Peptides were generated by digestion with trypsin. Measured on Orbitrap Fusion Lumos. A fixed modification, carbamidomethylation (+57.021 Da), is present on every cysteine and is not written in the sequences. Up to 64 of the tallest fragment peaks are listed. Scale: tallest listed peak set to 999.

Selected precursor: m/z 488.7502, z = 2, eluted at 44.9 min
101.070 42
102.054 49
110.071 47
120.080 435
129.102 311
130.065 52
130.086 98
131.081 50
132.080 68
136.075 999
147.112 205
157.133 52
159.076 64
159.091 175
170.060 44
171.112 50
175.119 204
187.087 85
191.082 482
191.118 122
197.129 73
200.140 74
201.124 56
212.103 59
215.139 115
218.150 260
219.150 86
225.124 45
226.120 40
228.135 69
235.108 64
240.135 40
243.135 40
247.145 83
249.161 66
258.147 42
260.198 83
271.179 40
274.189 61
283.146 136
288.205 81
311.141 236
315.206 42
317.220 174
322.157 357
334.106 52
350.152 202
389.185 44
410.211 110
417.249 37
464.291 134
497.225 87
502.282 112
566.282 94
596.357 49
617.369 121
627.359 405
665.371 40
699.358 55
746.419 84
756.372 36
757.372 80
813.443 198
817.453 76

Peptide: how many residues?
7 amino acid residues.

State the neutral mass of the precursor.
By the relation M = (m/z − 1.00728) × 2, M is 975.486 Da.

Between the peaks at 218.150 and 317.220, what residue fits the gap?
Gap: 99.070 | Match: valine (V) | Residue mass: 99.068

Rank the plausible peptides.
YWYFVAK 0.99

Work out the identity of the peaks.
immonium F at 120.080; y1-H2O at 129.102; y1-NH3 at 130.086; immonium Y at 136.075; y1 at 147.112; immonium W at 159.091; internal VA at 171.112; y2-H2O at 200.140; y2-NH3 at 201.124; y2 at 218.150; internal FV-CO at 219.150; internal FV at 247.145; internal YF-CO at 283.146; internal YF at 311.141; y3 at 317.220; a2 at 322.157; b2 at 350.152; internal YFV at 410.211; y4 at 464.291; internal WYF at 497.225; y5 at 627.359; y6 at 813.443

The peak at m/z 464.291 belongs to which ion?
Assignment for m/z 464.291: y4, i.e. the last 4 residues (FVAK), charge 1+.

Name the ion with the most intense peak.
What appears at m/z 136.075 is immonium Y, namely the immonium ion of tyrosine.

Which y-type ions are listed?
y1, y2, y3, y4, y5 and y6.